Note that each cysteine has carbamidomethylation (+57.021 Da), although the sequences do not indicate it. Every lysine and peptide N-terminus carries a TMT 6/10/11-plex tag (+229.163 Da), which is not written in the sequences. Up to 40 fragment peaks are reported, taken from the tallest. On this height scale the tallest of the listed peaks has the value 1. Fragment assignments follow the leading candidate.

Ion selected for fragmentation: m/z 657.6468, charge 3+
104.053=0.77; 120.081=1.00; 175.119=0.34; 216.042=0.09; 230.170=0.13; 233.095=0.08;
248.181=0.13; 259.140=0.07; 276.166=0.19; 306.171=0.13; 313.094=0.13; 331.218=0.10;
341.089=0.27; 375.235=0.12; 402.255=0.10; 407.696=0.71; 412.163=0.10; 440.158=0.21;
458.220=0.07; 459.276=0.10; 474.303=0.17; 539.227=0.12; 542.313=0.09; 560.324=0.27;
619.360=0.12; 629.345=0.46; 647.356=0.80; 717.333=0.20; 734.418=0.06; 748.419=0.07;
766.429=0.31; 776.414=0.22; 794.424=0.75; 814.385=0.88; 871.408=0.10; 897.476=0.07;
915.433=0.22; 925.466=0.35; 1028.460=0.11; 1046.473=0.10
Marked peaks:
104.053,imm M
120.081,imm F
175.119,y1
216.042,imm Y(ph)
230.170,tag ion
233.095,int MT
259.140,y2-NH3
276.166,y2
313.094,int PY(ph)-CO
331.218,b1
341.089,int PY(ph)
375.235,y3
402.255,b2
407.696,y6++
440.158,int PY(ph)V
458.220,y7++
459.276,b3
474.303,y4
539.227,int PY(ph)VV
542.313,b4-H2O
560.324,b4
619.360,a5
629.345,b5-H2O
647.356,b5
717.333,y5
766.429,a6
776.414,b6-H2O
794.424,b6
814.385,y6
915.433,y7
925.466,b7
1028.460,y8-H2O
1046.473,y8
Sequence: TAGTSFMMTPY(ph)VVTR
Conf.: near certain
Modifications: phosphorylation on Y11
Theoretical neutral mass: 1969.9246 Da
Precursor error: -3.0 ppm
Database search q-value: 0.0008
Residues the ladder does not order: none

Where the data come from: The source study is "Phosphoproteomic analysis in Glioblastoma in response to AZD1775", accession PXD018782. Sample origin: Homo sapiens. Recorded for this sample: strain: patient-derived xenograft line GBM84; material: glioblastoma xenograft tumour tissue; health: glioblastoma; method: TMT10plex labelling. Enzyme: trypsin. Tandem mass spectra were obtained by HCD.